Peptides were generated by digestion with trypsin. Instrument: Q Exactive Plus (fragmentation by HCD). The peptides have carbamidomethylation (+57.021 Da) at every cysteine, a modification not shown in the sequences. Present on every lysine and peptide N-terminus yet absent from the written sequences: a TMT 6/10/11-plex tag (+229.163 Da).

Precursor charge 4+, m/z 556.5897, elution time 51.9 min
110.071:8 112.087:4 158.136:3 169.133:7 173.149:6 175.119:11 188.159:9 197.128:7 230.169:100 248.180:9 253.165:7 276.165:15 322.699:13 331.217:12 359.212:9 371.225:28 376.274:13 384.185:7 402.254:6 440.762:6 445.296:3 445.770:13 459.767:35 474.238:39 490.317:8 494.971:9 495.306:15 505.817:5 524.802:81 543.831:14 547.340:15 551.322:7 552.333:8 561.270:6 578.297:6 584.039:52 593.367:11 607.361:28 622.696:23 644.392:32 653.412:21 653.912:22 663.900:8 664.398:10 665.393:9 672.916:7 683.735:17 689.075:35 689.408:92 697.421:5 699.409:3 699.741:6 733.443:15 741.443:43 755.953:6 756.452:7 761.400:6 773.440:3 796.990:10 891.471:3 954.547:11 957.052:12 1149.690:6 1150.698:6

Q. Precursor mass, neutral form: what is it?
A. Multiplying (m/z − 1.00728) by 4 gives a neutral mass of 2222.330 Da.

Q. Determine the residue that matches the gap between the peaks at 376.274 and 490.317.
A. The interval measures 114.043 and matches asparagine (N), residue mass 114.043.

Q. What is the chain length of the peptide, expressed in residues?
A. 14 residues in total.

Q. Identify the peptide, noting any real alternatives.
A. EDSKPVVLRPPGNK
Estimated probability: 99%

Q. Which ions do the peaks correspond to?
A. 112.087 R-NH3 immonium; 230.169 whole tag; 322.699 y4++; 331.217 a1; 359.212 b1; 371.225 y5++; 376.274 y1; 440.762 y6-NH3++; 459.767 b4++; 474.238 b2; 490.317 y2; 494.971 b9+++; 495.306 b9+++ isotope; 505.817 y7++; 547.340 y3; 552.333 precursor-NH3++++; 561.270 b3; 584.039 y12+++; 607.361 b7++; 644.392 y4; 653.412 y10++; 653.912 y10++ isotope; 663.900 b8++; 664.398 b8++ isotope; 733.443 b9-NH3++; 741.443 y5

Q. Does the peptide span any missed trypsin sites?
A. Zero missed sites.